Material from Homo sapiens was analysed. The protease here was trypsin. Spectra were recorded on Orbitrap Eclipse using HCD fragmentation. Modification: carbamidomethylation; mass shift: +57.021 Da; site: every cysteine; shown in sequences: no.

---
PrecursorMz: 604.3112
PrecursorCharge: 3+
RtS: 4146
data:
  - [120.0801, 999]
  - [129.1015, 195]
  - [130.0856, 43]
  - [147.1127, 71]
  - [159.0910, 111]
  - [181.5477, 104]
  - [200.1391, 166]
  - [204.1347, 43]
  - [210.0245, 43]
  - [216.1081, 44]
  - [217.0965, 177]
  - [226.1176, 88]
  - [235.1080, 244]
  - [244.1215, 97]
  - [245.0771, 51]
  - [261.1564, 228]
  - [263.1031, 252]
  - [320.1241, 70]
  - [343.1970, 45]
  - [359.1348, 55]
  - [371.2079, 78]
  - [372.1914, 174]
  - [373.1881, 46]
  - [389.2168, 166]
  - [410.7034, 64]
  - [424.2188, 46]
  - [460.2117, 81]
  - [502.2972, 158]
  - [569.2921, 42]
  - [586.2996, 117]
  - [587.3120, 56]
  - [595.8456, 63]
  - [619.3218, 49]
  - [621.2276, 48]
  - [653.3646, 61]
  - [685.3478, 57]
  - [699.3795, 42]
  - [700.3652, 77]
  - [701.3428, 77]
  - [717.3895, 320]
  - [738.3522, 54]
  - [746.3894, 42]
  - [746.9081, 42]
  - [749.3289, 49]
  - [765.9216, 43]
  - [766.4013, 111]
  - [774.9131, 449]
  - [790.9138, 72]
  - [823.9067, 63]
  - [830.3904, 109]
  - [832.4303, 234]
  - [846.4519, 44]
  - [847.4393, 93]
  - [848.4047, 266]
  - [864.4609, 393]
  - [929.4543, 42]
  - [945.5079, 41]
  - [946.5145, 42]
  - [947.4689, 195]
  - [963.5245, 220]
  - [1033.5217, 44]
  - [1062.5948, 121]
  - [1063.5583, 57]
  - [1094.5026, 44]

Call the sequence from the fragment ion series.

The precursor ion at m/z 604.3112 carries charge 3+, so its neutral mass is 1809.912 Da.

y ladder (C-terminus first), start = water + proton (19.018):
y1 147.1127: +128.0949 = K
y2 204.1347: +57.0220 = G
y3 261.1564: +57.0217 = G
y4 389.2168: +128.0604 = Q
y5 502.2972: +113.0804 = L/I
y7 717.3895: +215.0923 = a mass that would fit N + T, or Q + S
y8 864.4609: +147.0714 = F
y9 963.5245: +99.0636 = V
y10 1062.5948: +99.0703 = V
From the last y ion to the intact peptide (MH+): 748.32 = a stretch that the mass alone does not identify

b series from the N-terminal end, starting value H+ (1.007):
b2 263.1031: +262.0958 = a mass that would fit D + F, or M + M
b3 320.1241: +57.0210 = G
b5 621.2276: +301.1035 = a mass that would fit D + W
b6 749.3289: +128.1013 = K
b7 848.4047: +99.0758 = V
b8 947.4689: +99.0642 = V

Together the steps give {262.0958}G{301.1035}KVVF{215.0923}LQGGK, with each open stretch written as its mass. I and L are not distinguished.

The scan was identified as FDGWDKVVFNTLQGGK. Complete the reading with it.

Gap 262.0958 -> FD (262.095)
Gap 301.1035 -> WD (301.106)
Gap 215.0923 -> NT (215.091)
Its calculated mass is 1809.905 Da, and the precursor gives 1809.912.

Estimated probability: 99%
Peak identities:
ion	m/z
imm(F)	120.0801
y14++	774.9131
y8	864.4609
y7	717.3895
b7	848.4047
b2	263.1031
a2	235.1080
y15++	832.4303
y3	261.1564
y9	963.5245
b8	947.4689
y1-H2O	129.1015
y4-NH3	372.1914
y4	389.2168
y5	502.2972
y10	1062.5948
y14-NH3++	766.4013
imm(W)	159.0910
b7-H2O	830.3904
y8-NH3	847.4393
y7-NH3	700.3652
y1	147.1127
b3	320.1241
y11++	595.8456
b15-H2O++	823.9067
y12++	653.3646
int(DGW)	359.1348
b6	749.3289
b5	621.2276
y8-NH3++	424.2188
int(DKV)	343.1970
y8-H2O	846.4519
y2	204.1347
y1-NH3	130.0856
y14-H2O++	765.9216
y9-NH3	946.5145
y13++	746.3894
b8-H2O	929.4543
y7-H2O	699.3795
y9-H2O	945.5079